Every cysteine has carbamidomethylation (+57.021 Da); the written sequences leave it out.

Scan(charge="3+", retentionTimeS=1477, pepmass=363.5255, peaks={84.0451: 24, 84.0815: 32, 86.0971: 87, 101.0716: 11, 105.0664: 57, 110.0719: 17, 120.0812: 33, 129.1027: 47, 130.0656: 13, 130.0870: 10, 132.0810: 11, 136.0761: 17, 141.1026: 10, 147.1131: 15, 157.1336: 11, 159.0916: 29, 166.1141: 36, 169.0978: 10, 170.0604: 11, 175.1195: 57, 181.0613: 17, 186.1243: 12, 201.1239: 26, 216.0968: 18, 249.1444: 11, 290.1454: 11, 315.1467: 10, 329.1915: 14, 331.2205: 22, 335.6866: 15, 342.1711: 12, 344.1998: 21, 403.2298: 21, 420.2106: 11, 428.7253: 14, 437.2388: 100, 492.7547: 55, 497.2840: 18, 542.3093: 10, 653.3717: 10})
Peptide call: SQWQLDRR, 0.98
PTMs: none | Formula: C46H73N17O14 | Theoretical neutral mass: 1087.5523 Da | Error: +2.2 ppm | Cleavages seen: 4 of 7 | Observed mass: 1087.555 Da
Matched peaks:
| m/z | ion |
|---|---|
| 84.05 | immonium Q-NH3 |
| 86.10 | immonium L/I |
| 101.07 | immonium Q |
| 159.09 | immonium W |
| 166.11 | y(2)^2 |
| 175.12 | y(1) |
| 216.10 | b(2) |
| 315.15 | internal QW |
| 331.22 | y(2) |
| 335.69 | y(5)-NH3^2 |
| 344.20 | y(5)^2 |
| 428.73 | y(6)-NH3^2 |
| 437.24 | y(6)^2 |
| 492.75 | y(7)-NH3^2 |
| 542.31 | y(4)-NH3 |

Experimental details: Biological source: Burkholderia sp. H5.7(2011). Cell pellets lysed in SDS buffer with freeze-thaw and bead beating; SDS-PAGE lanes cut into four sections, in-gel trypsin digestion; nanoLC C18 60 min gradient, Q Exactive HF data-dependent MS/MS; three technical replicates. Recorded for this sample: strain: SRS-46; genome: SAMN08567954; material: cells; treatment: untreated (no uranium); dose: 0 µM uranium; time: 1 day; medium: 4 M medium with 0.04% yeast extract. The proteins were cleaved with trypsin.